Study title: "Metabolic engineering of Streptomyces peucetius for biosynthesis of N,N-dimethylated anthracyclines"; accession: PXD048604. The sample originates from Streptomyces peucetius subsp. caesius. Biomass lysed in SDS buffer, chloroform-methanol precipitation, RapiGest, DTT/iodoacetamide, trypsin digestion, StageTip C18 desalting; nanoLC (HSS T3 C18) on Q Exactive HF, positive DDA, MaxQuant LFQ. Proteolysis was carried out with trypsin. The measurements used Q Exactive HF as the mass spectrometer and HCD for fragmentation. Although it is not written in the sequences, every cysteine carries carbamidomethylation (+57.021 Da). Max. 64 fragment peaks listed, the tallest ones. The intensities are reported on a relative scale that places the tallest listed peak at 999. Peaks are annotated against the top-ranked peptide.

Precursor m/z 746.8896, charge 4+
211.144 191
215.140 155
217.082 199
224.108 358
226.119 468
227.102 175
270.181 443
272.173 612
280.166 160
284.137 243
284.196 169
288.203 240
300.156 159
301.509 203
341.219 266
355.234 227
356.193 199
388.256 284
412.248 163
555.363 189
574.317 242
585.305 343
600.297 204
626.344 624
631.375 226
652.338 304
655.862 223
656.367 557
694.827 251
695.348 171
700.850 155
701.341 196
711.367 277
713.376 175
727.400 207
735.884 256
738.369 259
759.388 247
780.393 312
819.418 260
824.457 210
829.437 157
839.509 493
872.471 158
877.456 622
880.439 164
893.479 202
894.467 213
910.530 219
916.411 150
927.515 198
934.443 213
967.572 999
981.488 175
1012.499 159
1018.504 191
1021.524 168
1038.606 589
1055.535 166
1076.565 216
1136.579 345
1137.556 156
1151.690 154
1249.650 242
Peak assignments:
y_7++: 356.193
y_4: 388.256
y_6: 574.317
y_15+++: 585.305
y_25++++: 700.850
y_7: 711.367
y_13++: 735.884
y_8: 824.457
y_15++: 877.456
b_20++: 1137.556
Leading candidate: IAPTVM(ox)TETTGLPWKENFQLHADALGK [0.60]
Neutral mass: 2983.529 Da